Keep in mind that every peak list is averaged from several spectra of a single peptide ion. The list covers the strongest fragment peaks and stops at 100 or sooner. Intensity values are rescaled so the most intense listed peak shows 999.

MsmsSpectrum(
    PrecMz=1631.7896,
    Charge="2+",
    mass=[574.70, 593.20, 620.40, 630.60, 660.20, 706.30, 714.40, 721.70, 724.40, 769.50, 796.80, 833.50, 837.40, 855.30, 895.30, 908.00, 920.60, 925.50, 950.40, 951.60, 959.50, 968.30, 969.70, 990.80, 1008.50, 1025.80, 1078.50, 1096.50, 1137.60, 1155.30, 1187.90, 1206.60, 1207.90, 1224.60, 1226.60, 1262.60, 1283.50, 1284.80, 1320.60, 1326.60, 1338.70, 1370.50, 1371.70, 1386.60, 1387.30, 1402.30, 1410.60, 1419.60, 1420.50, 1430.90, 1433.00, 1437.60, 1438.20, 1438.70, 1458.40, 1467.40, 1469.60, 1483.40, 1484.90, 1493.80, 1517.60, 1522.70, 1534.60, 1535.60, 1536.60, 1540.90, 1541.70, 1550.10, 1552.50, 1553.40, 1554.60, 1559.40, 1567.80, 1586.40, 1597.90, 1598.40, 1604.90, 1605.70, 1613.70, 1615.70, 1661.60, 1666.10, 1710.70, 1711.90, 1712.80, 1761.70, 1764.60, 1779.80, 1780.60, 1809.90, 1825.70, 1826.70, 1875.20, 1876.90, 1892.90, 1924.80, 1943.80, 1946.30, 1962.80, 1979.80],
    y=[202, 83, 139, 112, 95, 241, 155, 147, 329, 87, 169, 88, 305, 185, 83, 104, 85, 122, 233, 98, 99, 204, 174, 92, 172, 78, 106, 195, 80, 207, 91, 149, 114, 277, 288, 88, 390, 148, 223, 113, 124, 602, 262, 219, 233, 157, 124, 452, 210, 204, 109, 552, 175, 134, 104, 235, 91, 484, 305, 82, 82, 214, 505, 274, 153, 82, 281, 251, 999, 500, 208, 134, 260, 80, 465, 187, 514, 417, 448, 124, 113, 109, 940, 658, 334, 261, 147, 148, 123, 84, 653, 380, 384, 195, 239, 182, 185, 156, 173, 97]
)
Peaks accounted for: 1552.50 [b15], 1710.70 [y17], 1825.70 [y18], 1370.50 [y14], 1437.60 [b14], 1534.60 [b15-H2O], 1553.40 [b15 iso1], 1483.40 [y15], 1597.90 [y16], 1419.60 [b14-H2O], 1283.50 [y13], 1826.70 [y18 iso1], 724.40 [b7], 1226.60 [y12], 1224.60 [b12], 1371.70 [y14 iso1], 1761.70 [b17-H2O], 706.30 [b7-H2O], 1892.90 [b18], 1467.40 [y29^2], 950.40 [b9-H2O], 1320.60 [b13-H2O], 1155.30 [y11], 968.30 [b9], 1096.50 [b11], 855.30 [b8], 1924.80 [y19], 1962.80 [b19-NH3], 1008.50 [y10], 1779.80 [b17], 620.40 [y6], 1338.70 [b13], 1326.60 [y26^2], 1078.50 [b11-H2O], 951.60 [b9-H2O iso1], 1979.80 [b19], 593.20 [b6-H2O]
Putative IDs: {"EAEGSHIMLGAQNVDLNLSGAFTGETSAAMLK": "99%"}
Elemental formula: C138H224N38O49S2
Share of listed intensity explained: 51%
Backbone bonds with an ion: 18 of 31
Protein: Triosephosphate isomerase (tpiA, P0A858)
Protein positions: 53-84
Protein's organism: Escherichia coli
Stretches of unproven order: E1-E3, G4-H6, G10-A11, T23-T26, S27-K32

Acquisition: The sample material stems from Escherichia coli. Fragmentation mode: CID. Expect fragment mass errors of up to 0.5 m/z.